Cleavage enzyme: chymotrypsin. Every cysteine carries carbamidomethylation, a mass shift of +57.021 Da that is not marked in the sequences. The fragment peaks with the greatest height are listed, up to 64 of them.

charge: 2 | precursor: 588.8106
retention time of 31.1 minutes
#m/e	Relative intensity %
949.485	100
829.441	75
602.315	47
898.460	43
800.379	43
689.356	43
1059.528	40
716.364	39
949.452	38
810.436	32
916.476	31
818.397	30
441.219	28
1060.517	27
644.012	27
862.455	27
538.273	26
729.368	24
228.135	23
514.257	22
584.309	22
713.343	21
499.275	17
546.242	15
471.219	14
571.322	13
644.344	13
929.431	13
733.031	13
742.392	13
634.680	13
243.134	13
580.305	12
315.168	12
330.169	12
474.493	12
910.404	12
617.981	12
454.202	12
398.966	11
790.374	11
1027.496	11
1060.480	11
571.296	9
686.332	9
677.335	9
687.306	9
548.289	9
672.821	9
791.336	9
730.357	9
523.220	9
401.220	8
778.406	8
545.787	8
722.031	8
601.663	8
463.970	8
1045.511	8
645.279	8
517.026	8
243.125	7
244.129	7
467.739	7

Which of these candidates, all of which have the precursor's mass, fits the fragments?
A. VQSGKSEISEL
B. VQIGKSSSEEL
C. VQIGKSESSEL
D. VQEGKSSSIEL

Option A. Count of matched b and y ions: 9 for A, 4 for B, 5 for C and 7 for D.

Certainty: 99%
Interpreted peaks:
b(2) 228.14
y(2)-H2O 243.13
b(3) 315.17
y(3)-H2O 330.17
b(10)-H2O++ 514.26
y(6) 677.34
b(7) 716.36
b(8) 829.44
y(8) 862.46
b(9)-H2O 898.46
b(9) 916.48
y(9) 949.49
b(10) 1045.51
y(10)-H2O 1059.53
y(10)-NH3 1060.52